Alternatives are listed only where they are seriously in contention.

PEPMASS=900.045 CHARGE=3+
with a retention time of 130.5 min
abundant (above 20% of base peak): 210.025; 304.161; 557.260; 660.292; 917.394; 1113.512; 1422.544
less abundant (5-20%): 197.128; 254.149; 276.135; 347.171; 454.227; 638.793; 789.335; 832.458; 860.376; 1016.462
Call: FQALSDEEDEEEYPVGAEPSGDER
ID confidence: 90%
Modified residues: none
Elemental formula: C113H164N28O49
Calculated monoisotopic mass: 2697.1202 Da
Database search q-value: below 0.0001
From protein: Uncharacterized protein (PP_5576, A0A140FWC7)
Organism: Pseudomonas putida
What each peak is:
m/z 197.13: int(PV)
m/z 254.15: int(PVG)
m/z 276.14: b2
m/z 304.16: y2
m/z 347.17: b3
m/z 454.23: int(PVGAE)
m/z 557.26: y11 2+
m/z 638.79: y12 2+
m/z 660.29: y6
m/z 789.34: y7
m/z 860.38: y8
m/z 917.39: y9
m/z 1016.46: y10
m/z 1113.51: y11
m/z 1422.54: b12

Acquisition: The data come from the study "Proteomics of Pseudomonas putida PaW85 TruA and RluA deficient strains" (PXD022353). The biological material was derived from Pseudomonas putida KT2440. Conditions of this sample: strain: PaW85 (KT2440 isogenic); material: whole cells; genotype: rluA deletion; medium: M9 glucose + casamino acids; time: mid-log phase. Digested with trypsin. The measurements were made on LTQ Orbitrap XL.